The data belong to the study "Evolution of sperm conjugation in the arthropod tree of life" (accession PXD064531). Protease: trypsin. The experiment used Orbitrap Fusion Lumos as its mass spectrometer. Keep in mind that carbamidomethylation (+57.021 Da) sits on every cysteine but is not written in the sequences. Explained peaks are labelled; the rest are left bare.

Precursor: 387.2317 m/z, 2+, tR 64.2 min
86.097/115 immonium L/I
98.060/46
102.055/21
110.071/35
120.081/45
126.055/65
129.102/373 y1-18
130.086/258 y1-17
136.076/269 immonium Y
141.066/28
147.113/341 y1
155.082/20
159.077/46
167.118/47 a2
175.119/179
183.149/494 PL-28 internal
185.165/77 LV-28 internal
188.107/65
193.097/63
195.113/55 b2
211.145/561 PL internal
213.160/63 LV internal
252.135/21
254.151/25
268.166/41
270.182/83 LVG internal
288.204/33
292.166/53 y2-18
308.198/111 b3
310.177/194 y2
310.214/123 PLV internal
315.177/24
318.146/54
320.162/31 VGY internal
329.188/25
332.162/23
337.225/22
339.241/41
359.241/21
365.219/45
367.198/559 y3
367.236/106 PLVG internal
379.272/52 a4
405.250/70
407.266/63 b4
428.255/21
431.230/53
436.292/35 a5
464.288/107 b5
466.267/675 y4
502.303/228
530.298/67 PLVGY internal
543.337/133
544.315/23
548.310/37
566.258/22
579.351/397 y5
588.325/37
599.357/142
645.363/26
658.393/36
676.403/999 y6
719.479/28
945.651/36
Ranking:
- PPLVGYK - 99%
PTMs: none
Formula: C38H60N8O9
From protein: Uncharacterized protein (g.15500, A0A1B6F098)
Position in protein: 20-26
Termini: one end was not made by the enzyme
Residues whose order the peaks leave open: none